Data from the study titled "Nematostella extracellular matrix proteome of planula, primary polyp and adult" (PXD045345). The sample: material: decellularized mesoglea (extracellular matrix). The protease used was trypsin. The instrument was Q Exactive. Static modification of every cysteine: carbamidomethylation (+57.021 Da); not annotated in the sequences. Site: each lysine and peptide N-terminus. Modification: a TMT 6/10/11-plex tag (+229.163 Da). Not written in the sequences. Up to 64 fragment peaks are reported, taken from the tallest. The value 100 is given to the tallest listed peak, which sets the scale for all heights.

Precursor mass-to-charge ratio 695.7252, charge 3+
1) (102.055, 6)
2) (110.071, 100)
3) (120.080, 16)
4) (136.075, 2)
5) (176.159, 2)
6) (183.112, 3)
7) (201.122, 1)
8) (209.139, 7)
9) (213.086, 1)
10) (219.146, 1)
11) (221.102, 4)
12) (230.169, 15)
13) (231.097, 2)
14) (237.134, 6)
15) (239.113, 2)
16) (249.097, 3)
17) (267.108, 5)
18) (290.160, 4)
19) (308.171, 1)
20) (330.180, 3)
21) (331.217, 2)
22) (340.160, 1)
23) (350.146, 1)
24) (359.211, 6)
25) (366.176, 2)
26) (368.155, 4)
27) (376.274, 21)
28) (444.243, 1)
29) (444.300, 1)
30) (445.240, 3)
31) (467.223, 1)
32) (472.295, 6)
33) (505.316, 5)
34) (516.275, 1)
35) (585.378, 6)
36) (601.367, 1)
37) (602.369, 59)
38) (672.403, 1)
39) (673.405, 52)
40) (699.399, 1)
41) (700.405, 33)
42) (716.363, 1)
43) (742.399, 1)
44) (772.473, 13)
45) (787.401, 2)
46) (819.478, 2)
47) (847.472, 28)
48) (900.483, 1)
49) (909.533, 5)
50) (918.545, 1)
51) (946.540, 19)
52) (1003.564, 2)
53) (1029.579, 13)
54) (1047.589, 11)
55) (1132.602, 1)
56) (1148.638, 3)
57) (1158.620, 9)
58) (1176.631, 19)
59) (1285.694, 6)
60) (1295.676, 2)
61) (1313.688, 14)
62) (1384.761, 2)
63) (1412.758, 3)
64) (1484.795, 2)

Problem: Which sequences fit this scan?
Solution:
  EILDFVTEHVAPEK - confident, 99%

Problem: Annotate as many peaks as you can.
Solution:
mz,ion
376.274,y_1
505.316,y_2
602.369,y_3
673.405,y_4
772.473,y_5
909.533,y_6
359.211,b_1
472.295,b_2
585.378,b_3
700.405,b_4
847.472,b_5
946.540,b_6
1047.589,b_7
1176.631,b_8
1313.688,b_9
1412.758,b_10
742.399,b_11^2+
1029.579,b_7-H2O
1158.620,b_8-H2O
1295.676,b_9-H2O
331.217,a_1
444.300,a_2
819.478,a_5
918.545,a_6
1148.638,a_8
1285.694,a_9
1384.761,a_10
183.112,VT-H2O internal
201.122,VT internal
209.139,HV-CO internal
213.086,TE-H2O internal
231.097,TE internal
237.134,HV internal
239.113,EH-CO internal
249.097,EH-H2O internal
267.108,EH internal
308.171,HVA internal
350.146,TEH-H2O internal
366.176,EHV internal
368.155,TEH internal
467.223,VTEH internal
102.055,immonium E
110.071,immonium H
120.080,immonium F
230.169,cleaved tag

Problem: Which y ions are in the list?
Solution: y1, y2, y3, y4, y5 and y6.

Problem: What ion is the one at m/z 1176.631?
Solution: Identity of m/z 1176.631: b_8 - the first 8 residues (EILDFVTE), charge 1+.

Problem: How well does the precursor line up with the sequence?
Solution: The calculated m/z is 695.7259, so the error is -1.0 ppm.